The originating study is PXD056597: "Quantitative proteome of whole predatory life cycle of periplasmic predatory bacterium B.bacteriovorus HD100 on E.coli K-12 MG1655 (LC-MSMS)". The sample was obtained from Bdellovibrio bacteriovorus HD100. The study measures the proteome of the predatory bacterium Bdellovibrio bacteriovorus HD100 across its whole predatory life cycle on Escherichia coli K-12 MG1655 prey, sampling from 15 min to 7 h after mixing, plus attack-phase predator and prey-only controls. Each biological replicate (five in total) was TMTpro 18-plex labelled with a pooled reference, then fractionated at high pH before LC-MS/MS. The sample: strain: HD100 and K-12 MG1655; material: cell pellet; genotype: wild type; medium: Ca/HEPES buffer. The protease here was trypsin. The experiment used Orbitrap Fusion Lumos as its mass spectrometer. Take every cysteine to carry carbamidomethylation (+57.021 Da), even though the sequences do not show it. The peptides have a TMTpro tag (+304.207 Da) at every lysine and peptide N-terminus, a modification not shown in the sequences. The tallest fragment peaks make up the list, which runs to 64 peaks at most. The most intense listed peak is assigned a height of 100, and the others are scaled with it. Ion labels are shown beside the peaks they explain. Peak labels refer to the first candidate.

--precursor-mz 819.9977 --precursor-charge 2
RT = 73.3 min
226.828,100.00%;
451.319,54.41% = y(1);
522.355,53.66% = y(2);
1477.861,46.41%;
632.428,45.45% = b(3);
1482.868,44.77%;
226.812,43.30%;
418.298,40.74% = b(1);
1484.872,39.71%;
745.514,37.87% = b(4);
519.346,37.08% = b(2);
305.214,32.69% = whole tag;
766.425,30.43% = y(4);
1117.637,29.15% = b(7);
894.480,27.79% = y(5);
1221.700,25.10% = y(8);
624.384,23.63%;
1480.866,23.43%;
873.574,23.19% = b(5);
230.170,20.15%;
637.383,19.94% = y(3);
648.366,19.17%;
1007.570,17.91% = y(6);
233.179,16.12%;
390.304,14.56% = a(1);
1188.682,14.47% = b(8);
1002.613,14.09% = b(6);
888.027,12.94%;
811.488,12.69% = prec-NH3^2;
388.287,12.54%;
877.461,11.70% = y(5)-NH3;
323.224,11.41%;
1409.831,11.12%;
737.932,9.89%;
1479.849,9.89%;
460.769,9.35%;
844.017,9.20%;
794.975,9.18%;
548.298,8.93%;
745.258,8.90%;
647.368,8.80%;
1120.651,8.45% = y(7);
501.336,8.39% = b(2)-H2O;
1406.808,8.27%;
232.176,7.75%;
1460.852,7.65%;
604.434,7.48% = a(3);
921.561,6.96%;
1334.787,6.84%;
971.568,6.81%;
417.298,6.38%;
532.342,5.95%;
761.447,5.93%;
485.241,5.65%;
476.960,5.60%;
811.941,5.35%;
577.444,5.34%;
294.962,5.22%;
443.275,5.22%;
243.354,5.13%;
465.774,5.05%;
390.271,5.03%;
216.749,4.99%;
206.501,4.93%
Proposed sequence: LTLLQEDAK
Confidence: secure
Modified residues: only the fixed ones
Precursor error: -2.5 ppm
Matched intensity: 48%
Cleavages seen: 8 of 8
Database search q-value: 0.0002
Protein match: Microtubule binding protein (Bd1167, Q6MNS1)
Location: 97-105
Measured neutral mass: 1637.981 Da
Order not fixed by the main ion series: none